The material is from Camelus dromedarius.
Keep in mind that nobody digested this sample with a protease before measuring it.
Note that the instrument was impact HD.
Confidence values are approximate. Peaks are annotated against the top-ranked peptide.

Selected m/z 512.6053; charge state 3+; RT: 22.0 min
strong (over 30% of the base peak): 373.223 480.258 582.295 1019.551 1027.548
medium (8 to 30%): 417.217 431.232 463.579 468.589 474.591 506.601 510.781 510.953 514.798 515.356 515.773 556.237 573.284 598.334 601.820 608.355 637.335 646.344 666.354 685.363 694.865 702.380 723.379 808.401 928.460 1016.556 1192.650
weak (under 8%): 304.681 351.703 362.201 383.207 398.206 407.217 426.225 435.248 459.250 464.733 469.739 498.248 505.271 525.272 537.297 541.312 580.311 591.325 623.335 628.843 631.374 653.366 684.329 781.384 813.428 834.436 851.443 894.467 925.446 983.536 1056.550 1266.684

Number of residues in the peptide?
Residue count: 14.

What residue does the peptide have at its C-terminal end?
The residue is asparagine (N).

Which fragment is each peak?
383.207 → y3 +LHN
480.258 → y4 +P
608.355 → y5 +K
304.681 → y5++
723.379 → y6 +D
851.443 → y7 +Q
426.225 → y7++
469.739 → y8++ +S
498.248 → y9++ +G
582.295 → y11++ +PA
646.344 → y12++ +K
431.232 → y12+++
694.865 → y13++ +P
463.579 → y13+++
373.223 → b3 +FPK
541.312 → b5 +PA
598.334 → b6 +G
685.363 → b7 +S
813.428 → b8 +Q
407.217 → b8++
928.460 → b9 +D
464.733 → b9++
1056.550 → b10 +K
1266.684 → b12 +PL
702.380 → b13++ +H
591.325 → y5-NH3
417.217 → y7-H2O++
573.284 → y11-H2O++
637.335 → y12-H2O++
398.206 → b8-H2O++
506.601 → parent-H2O+++
556.237 → internal PAGSQD

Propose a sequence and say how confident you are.
FPKPAGSQDKPLHN [99%]